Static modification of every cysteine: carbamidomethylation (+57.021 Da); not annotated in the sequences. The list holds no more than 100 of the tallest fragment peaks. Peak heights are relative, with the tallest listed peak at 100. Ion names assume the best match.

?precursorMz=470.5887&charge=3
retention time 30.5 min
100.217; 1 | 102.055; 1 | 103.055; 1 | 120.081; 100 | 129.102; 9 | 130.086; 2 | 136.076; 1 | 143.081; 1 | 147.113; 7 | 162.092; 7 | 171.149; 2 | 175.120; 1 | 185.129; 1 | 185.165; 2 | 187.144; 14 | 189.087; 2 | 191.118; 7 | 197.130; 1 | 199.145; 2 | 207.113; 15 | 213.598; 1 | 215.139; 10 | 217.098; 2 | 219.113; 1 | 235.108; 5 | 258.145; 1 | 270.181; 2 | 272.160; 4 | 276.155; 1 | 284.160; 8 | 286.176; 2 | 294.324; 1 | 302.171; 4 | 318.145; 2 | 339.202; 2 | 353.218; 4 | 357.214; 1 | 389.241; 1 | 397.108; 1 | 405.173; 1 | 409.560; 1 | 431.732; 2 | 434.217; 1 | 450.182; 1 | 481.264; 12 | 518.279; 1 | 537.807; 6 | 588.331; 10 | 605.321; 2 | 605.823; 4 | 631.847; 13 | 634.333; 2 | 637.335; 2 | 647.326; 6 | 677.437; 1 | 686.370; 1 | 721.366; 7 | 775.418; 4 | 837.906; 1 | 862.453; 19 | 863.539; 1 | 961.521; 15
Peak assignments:
* 147.113 = y1 +K
* 276.155 = y2 +E
* 389.241 = y3 +L
* 518.279 = y4 +E
* 647.326 = y5 +E
* 775.418 = y6 +K
* 862.453 = y7 +S
* 431.732 = y7++
* 961.521 = y8 +V
* 481.264 = y8++
* 537.807 = y9++ +I
* 588.331 = y10++ +T
* 631.847 = y11++ +S
* 235.108 = b2 +FS
* 129.102 = y1-H2O
* 130.086 = y1-NH3
* 258.145 = y2-H2O
* 217.098 = b2-H2O
* 318.145 = b3-H2O
* 207.113 = a2
* 187.144 = internal-TI-CO
* 189.087 = internal-ST
* 197.130 = internal-TI-H2O
* 215.139 = internal-TI
* 284.160 = internal-STI-H2O
* 302.171 = internal-STI
* 102.055 = immonium E
* 120.081 = immonium F
Candidate: FSTIVSKEELEK
Confidence in the match: 0.99
Close rivals: none found
Mods: none; Calculated monoisotopic mass: 1408.7450 Da; Mass error: -0.5 ppm; Backbone bonds with an ion: 11 of 11; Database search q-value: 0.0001; Organism: Synechocystis sp.; Observed mass: 1408.744 Da

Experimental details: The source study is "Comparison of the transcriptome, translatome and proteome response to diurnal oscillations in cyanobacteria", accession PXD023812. Taxon: Synechocystis sp. PCC 6803 substr. GT-I. Conditions of this sample: strain: PCC 6803 substrain GT-I; material: cells; medium: BG-11; setting: turbidostat photobioreactor, artificial day-night light regime, 7% CO2. Proteolytic enzyme: trypsin. These are HCD spectra acquired on Q Exactive HF.